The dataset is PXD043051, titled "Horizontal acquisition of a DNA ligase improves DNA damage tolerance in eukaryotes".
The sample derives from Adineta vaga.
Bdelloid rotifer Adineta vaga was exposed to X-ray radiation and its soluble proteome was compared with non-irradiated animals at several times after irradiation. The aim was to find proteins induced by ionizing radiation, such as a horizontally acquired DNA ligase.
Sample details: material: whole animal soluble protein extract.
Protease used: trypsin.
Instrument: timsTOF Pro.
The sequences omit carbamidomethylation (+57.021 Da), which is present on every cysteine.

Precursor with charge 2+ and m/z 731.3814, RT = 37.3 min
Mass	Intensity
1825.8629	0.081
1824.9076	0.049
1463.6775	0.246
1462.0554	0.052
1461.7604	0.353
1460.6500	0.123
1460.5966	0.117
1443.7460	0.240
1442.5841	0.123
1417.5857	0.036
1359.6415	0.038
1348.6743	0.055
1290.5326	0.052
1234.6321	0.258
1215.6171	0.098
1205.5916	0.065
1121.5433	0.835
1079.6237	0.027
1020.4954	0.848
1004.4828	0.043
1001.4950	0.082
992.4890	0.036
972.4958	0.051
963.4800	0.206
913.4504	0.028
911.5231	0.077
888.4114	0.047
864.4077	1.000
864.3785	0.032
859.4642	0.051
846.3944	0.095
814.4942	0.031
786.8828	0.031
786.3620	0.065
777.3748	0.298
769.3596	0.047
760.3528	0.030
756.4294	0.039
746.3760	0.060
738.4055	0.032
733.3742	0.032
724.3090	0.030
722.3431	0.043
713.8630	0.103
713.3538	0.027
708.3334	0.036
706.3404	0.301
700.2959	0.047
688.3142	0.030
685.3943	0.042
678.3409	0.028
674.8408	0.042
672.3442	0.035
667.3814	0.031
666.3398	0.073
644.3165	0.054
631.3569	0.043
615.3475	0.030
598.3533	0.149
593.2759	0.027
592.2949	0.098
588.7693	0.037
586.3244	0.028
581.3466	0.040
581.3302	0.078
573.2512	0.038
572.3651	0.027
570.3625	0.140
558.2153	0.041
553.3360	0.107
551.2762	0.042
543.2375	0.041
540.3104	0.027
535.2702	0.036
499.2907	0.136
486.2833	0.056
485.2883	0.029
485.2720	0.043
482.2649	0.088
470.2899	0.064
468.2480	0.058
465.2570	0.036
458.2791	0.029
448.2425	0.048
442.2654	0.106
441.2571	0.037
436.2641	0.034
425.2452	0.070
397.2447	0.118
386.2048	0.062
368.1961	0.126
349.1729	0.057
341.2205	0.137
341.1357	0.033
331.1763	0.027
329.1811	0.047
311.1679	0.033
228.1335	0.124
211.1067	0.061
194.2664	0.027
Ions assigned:
  349.1729 y3 +DSK
  448.2425 y4 +V
  535.2702 y5 +S
  592.2949 y6 +G
  706.3404 y7 +N
  777.3748 y8 +A
  864.4077 y9 +S
  963.4800 y10 +V
  1020.4954 y11 +G
  1121.5433 y12 +T
  1234.6321 y13 +L
  1348.6743 y14 +N
  674.8408 y14^2
  228.1335 b2 +IN
  341.2205 b3 +L
  442.2654 b4 +T
  499.2907 b5 +G
  598.3533 b6 +V
  685.3943 b7 +S
  756.4294 b8 +A
  760.3528 y8-NH3
  846.3944 y9-H2O
  211.1067 b2-NH3
  425.2452 b4-NH3
  482.2649 b5-NH3
  581.3302 b6-NH3
  667.3814 b7-H2O
  738.4055 b8-H2O
  570.3625 a6
  1461.7604 p
  329.1811 internal NLT
  386.2048 internal NLTG
Interpretation: INLTGVSANGSVDSK [99%]
Chemical formula: C60H104N18O24
Bond coverage: 12 of 14